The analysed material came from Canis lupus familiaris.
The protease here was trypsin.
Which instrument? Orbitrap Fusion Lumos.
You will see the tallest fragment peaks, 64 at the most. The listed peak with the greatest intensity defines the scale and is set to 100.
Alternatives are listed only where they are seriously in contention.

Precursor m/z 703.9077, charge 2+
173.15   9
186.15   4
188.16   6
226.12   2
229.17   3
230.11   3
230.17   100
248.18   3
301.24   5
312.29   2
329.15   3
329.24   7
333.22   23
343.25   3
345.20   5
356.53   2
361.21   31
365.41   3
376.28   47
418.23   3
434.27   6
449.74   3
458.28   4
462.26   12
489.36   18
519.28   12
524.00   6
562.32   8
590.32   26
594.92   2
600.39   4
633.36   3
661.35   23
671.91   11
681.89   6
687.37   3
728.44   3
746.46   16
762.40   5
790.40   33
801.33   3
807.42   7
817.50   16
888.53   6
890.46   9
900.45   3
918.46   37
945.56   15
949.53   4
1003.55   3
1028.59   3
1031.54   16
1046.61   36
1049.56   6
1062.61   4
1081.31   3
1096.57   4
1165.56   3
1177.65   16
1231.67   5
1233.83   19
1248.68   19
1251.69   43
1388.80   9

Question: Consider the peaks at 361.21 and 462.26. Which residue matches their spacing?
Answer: The interval measures 101.05 and matches threonine (T), residue mass 101.05.

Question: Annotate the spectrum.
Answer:
230.11	int. TGA
230.17	tag ion
329.15	int. AEQ
333.22	a1
361.21	b1
376.28	y1
434.27	a2
462.26	b2
489.36	y2
519.28	b3
562.32	a4
590.32	b4
600.39	y3-17
633.36	a5
661.35	b5
728.44	y4-18
746.46	y4
762.40	a6
790.40	b6
817.50	y5
888.53	y6
890.46	a7
900.45	b7-18
918.46	b7
945.56	y7
1003.55	a8
1028.59	y8-18
1031.54	b8
1046.61	y8

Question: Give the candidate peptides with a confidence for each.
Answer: (tmt)-MTGAAEQIK(tmt)
Chance of being right: 99%

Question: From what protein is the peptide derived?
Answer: Translationally-controlled tumor protein (TPT1, A0A8C0PBZ8), residues 115 to 123.